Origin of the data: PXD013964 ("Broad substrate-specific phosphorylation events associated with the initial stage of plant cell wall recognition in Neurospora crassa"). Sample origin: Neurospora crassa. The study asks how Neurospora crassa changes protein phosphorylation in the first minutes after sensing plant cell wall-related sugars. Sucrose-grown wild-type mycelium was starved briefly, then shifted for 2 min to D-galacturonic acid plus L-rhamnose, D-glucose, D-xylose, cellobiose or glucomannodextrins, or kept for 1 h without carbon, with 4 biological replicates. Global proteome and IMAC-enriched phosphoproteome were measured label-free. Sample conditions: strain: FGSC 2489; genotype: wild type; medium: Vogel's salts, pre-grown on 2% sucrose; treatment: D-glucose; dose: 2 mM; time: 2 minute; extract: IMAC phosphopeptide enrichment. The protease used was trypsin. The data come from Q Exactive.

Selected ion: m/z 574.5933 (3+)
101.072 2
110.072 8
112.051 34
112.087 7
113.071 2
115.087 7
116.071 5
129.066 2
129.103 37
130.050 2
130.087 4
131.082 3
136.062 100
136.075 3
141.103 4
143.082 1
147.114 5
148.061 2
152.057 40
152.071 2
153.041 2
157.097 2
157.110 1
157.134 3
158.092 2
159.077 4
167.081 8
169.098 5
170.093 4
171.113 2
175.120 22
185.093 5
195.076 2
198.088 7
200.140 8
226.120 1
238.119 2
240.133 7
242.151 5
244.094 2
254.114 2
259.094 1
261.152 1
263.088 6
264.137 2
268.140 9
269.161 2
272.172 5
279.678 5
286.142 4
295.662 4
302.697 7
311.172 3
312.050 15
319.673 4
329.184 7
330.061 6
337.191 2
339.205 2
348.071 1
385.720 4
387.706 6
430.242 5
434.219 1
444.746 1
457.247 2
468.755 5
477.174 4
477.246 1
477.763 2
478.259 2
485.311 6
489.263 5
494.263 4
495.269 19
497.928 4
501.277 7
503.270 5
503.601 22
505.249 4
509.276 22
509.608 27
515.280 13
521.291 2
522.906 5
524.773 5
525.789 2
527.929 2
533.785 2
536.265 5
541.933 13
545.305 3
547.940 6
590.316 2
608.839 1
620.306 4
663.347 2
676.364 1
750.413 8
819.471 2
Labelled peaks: {"175.12": "y1 +R", "279.68": "y4^2 +RNI", "337.19": "y5^2 +D", "385.72": "y6^2 +P", "268.14": "b2 +[Gln->pyro-Glu]-QR", "521.29": "b4 +PR", "261.15": "b4^2", "157.11": "y1-H2O", "158.09": "y1-NH3", "468.76": "y8-H3PO4^2", "590.32": "b5-H3PO4", "295.66": "b5-H3PO4^2", "541.93": "prec-H3PO4^3", "101.07": "imm(Q)", "112.09": "imm(R-NH3)"}
Candidate: [Gln->pyro-Glu]-QRPRS[Phospho]PS[Phospho]PDRNIR (90%)
Calculated mass: 1720.7560 Da
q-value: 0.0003
From protein: DUF8035 domain-containing protein (NCU00627, Q7SI25)
Order not fixed by the main ion series: Q1-R2, P3-R4, S5-S7, R10-I12